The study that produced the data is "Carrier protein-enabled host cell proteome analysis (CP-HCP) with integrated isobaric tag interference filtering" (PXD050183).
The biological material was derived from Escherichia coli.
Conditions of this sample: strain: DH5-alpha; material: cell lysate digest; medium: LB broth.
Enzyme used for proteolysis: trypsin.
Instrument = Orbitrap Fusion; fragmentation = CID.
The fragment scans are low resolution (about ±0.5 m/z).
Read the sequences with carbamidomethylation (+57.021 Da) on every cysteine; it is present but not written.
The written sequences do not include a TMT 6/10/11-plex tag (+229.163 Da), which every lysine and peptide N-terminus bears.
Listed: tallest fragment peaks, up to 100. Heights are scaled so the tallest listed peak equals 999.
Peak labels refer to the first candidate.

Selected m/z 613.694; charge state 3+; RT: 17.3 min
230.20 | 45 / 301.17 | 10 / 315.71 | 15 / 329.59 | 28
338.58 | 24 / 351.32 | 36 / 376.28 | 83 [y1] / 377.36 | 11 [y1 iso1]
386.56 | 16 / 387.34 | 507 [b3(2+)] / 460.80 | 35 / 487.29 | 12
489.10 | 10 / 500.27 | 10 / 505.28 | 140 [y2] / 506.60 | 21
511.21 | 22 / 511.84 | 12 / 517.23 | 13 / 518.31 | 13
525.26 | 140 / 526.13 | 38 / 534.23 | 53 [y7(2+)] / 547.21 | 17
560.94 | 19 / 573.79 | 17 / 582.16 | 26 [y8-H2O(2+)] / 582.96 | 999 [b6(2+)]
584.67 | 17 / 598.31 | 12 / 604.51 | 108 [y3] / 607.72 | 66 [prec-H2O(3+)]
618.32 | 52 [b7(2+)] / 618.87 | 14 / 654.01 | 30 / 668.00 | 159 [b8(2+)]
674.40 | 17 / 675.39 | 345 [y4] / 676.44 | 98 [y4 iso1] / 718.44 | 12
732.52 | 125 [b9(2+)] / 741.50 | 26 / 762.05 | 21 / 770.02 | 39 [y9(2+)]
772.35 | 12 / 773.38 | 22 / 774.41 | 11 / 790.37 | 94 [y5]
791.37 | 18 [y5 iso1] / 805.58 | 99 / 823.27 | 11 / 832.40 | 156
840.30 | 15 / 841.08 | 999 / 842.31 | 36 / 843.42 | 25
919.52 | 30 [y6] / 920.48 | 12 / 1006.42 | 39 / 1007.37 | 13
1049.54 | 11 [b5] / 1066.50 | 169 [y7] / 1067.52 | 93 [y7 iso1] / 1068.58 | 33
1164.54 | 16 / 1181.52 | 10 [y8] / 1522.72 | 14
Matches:
1. AKDFEDAVEK, near certain
PTMs: only the fixed ones
Elemental formula: C74[13C]12H138N15[15N]3O25
Monoisotopic mass: 1838.0394 Da
Cleavages seen: 9 of 9
From protein: Bifunctional aldehyde-alcohol dehydrogenase AdhE (adhE, P0A9Q8)
Species: Escherichia coli
Residues whose order the peaks leave open: none